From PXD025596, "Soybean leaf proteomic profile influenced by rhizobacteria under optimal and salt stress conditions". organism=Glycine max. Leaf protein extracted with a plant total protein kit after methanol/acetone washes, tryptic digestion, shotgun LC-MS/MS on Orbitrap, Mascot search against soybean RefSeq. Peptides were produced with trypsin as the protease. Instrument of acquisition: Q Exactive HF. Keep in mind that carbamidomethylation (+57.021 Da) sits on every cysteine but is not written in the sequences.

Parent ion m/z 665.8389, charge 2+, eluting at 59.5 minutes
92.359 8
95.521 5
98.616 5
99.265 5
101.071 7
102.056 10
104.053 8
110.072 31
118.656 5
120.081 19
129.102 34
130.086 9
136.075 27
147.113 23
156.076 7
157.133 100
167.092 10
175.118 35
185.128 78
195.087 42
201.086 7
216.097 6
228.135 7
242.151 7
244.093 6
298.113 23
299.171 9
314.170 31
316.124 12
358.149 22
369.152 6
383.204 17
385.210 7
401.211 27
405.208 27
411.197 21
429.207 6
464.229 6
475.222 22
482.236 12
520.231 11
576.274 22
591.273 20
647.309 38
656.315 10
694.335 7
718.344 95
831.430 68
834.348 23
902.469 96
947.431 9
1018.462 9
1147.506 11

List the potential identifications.
1. GSGGGIALAATGNER	0.99

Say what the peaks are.
y1 (175.118), y4 (475.222), y5 (576.274), y6 (647.309), y7 (718.344), y8 (831.430), y9 (902.469), b5 (316.124), b6 (429.207), b5-H2O (298.113), b6-H2O (411.197), b7-H2O (482.236), a6 (401.211), int. GGI (228.135), int. GIA (242.151), int. GGIA (299.171), immonium E (102.056)
Probable second peptide in the scan: ALEALNEADGSNK, charge 2, m/z 666.33; its peaks: y1 (147.113), b2 (185.128), b3 (314.170), b4 (385.210), y4 (405.208), y5 (520.231), y6 (591.273)